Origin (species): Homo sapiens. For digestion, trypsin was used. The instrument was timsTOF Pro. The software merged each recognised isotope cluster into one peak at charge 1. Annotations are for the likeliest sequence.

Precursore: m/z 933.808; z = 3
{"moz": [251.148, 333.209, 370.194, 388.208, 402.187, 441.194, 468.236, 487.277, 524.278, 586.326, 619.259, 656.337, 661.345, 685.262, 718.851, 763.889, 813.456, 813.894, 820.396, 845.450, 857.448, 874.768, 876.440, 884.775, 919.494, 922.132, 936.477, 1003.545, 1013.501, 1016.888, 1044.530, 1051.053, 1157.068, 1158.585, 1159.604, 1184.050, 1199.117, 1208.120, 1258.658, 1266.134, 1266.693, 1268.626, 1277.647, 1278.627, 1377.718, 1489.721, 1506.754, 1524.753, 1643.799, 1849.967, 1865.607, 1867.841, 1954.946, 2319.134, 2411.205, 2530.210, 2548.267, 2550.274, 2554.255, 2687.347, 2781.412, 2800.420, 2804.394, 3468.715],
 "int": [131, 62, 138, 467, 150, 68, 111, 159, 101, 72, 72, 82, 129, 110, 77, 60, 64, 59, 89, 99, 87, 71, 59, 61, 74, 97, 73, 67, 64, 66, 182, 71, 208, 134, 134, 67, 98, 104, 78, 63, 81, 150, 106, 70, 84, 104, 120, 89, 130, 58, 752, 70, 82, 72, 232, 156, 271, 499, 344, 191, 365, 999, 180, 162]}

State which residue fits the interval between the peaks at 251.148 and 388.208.
The observed gap, 137.060, agrees with the residue mass of histidine (H), 137.059.

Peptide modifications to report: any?
Yes - oxidation on W9.

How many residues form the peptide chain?
It contains 25 residues.

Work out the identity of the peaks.
y3+ = 333.209, y6+ = 656.337, y10+ = 1044.530, y12+ = 1258.658, y14+ = 1524.753, y15++ = 820.396, y17+ = 1954.946, y18++ = 1013.501, y21++ = 1157.068, b2+ = 251.148, b3+ = 388.208, b4+ = 487.277, b6+ = 661.345, b8+ = 845.450, b9++ = 524.278, b23+ = 2554.255, y13-H2O+ = 1377.718, y14-H2O+ = 1506.754, y23-H2O++ = 1266.134, b3-H2O+ = 370.194, b23-H2O++ = 1268.626

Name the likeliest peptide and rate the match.
LHHVSSLAW[+15.9949]LDEHTLVTTSHDASVK [highly likely, 90%]

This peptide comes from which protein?
WD repeat-containing protein 1 (WDR1, O75083), residues 576 to 600.

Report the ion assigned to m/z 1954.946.
The peak at m/z 1954.946 is assigned to y17+, which represents the last 17 residues (WLDEHTLVTTSHDASVK), charge 1+.

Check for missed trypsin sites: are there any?
None were missed.

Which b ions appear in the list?
b2, b3, b4, b6, b8, b9 and b23.